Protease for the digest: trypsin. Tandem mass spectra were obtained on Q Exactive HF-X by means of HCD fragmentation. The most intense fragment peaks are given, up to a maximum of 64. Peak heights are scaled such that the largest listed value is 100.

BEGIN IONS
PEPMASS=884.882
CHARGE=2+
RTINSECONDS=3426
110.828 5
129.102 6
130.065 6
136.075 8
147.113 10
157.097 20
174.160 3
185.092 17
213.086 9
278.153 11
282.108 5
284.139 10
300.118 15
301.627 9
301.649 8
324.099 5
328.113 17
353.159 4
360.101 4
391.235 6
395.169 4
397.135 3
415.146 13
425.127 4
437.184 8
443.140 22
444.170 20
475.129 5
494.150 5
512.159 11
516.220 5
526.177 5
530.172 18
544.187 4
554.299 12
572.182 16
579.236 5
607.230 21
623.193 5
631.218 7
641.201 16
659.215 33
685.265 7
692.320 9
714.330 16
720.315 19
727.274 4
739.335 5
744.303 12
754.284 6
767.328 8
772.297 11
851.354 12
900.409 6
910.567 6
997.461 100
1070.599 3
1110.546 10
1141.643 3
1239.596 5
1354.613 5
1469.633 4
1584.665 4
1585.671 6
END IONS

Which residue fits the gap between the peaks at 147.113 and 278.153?
Peak-to-peak difference 131.040; matches methionine (M), residue mass 131.040.

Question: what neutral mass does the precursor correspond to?
Result 1767.749 Da; calc: (m/z − 1.00728) × 2.

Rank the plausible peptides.
SPDDDEIPWC(cam)YLMK [99%]

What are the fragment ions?
  147.113 y1
  278.153 y2
  391.235 y3
  554.299 y4
  714.330 y5
  900.409 y6
  997.461 y7
  1110.546 y8
  1239.596 y9
  1354.613 y10
  1469.633 y11
  1584.665 y12
  185.092 b2
  300.118 b3
  415.146 b4
  530.172 b5
  659.215 b6
  772.297 b7
  129.102 y1-H2O
  282.108 b3-H2O
  397.135 b4-H2O
  512.159 b5-H2O
  641.201 b6-H2O
  754.284 b7-H2O
  157.097 a2
  631.218 a6
  744.303 a7
  213.086 PD internal
  284.139 PW internal
  324.099 C(cam)Y internal
  328.113 PDD internal
  360.101 DDE internal
  437.184 C(cam)YL internal
  443.140 PDDD internal
  444.170 PWC(cam) internal
  475.129 DDDE internal
  572.182 PDDDE internal
  607.230 PWC(cam)Y internal
  685.265 PDDDEI internal
  720.315 PWC(cam)YL internal
  851.354 PWC(cam)YLM internal
  136.075 imm. Y
  1585.671 y12 isotope

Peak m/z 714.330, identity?
m/z 714.330 is due to y5, that is, the last 5 residues (CYLMK), charge 1+.